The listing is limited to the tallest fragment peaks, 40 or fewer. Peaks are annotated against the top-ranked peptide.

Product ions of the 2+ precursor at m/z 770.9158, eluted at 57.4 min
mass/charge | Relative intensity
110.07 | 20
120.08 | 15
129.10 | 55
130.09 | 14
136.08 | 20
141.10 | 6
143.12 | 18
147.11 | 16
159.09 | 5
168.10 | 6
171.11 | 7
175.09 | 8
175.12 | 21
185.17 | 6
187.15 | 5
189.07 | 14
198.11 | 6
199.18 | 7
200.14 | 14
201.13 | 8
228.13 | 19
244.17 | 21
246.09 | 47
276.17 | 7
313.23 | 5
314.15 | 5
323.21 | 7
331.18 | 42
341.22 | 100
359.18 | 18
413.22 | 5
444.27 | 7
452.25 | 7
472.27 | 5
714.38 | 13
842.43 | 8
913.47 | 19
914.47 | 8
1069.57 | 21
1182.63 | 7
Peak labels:
147.11  y1 +K
244.17  y2 +P
341.22  y3 +P
714.38  y7
842.43  y8 +Q
913.47  y9 +A
1069.57  y11 +GV
189.07  b2 +MG
246.09  b3 +G
359.18  b4 +I
472.27  b5 +L
129.10  y1-H2O
130.09  y1-NH3
323.21  y3-H2O
452.25  y4-NH3
331.18  a4
444.27  a5
143.12  int(GI-CO)
171.11  int(GI)
228.13  int(GGI)
Proposed peptide: MGGILGVAQGSTQPPK
Confidence in the match: 0.99
Next best: -
Calculated mass: 1539.8079 Da; Bonds covered: 10 of 15; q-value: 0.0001; Measured neutral mass: 1539.817 Da; Order not shown by the fragments: M1-G2, G6-V7, G10-Q13

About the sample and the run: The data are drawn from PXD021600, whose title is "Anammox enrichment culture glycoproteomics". Organisms in this study: Candidatus Kuenenia stuttgartensis and Candidatus Brocadia sapporoensis. The study characterises the surface-layer protein glycosylation of anammox bacteria, mainly Ca. Kuenenia stuttgartiensis, using a new untargeted glycoproteomics approach that bins glycan masses from high-resolution shotgun proteomics data. Enrichment culture biomass and a gel-isolated putative surface-layer protein of Ca. Brocadia sapporoensis were analysed. The sample: material: enrichment culture biomass. Proteins were proteolysed with trypsin. Fragmentation was carried out by HCD, with Q Exactive as the instrument.